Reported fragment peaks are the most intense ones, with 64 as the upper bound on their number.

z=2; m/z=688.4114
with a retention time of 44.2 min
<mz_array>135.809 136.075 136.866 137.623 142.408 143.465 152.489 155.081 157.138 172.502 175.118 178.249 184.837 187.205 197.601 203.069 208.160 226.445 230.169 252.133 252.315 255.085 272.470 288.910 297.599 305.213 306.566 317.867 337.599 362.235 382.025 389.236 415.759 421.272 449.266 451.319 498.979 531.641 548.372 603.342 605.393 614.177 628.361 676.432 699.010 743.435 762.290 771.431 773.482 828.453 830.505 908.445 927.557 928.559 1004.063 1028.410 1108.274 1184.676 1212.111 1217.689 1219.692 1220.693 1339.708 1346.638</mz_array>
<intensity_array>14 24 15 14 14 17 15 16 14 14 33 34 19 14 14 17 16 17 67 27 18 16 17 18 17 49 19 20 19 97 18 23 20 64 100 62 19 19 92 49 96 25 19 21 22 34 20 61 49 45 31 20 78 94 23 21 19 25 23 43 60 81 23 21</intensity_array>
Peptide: [TMTpro]-GSPGPAGPK[TMTpro]
Chance of being right: 99%
Competing matches: none
Mods: a TMTpro tag on the N-terminus and a TMTpro tag on K9
Explained intensity: 47%
Bond coverage: 8 of 8
Source protein: Collagen alpha-1(I) chain (COL1A1, P02452)
Residues: 512-520
Measured neutral mass: 1374.808 Da
Order taken from the database: none
Peak annotations:
- int. PG, 155.08
- int. PGP, 252.13
- tag ion, 305.21
- b1, 362.24
- y6(2+), 415.76
- a2, 421.27
- b2, 449.27
- y1, 451.32
- y2, 548.37
- b4, 603.34
- y3, 605.39
- y4, 676.43
- a6, 743.44
- b6, 771.43
- y5, 773.48
- b7, 828.45
- y6, 830.51
- y7, 927.56

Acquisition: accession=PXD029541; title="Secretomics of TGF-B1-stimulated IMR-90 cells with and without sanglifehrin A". Organism(s): Homo sapiens. Conditioned medium (secretome) of IMR-90 fibroblasts; trypsin digestion, TMT labelling, pooling and fractionation; LC-MS/MS on an Orbitrap Fusion Lumos. The sample: strain: IMR-90; material: lung fibroblast culture supernatant (secretome); method: TMT multiplexed, Orbitrap Fusion Lumos; extract: tryptic peptides. The sample was digested using trypsin.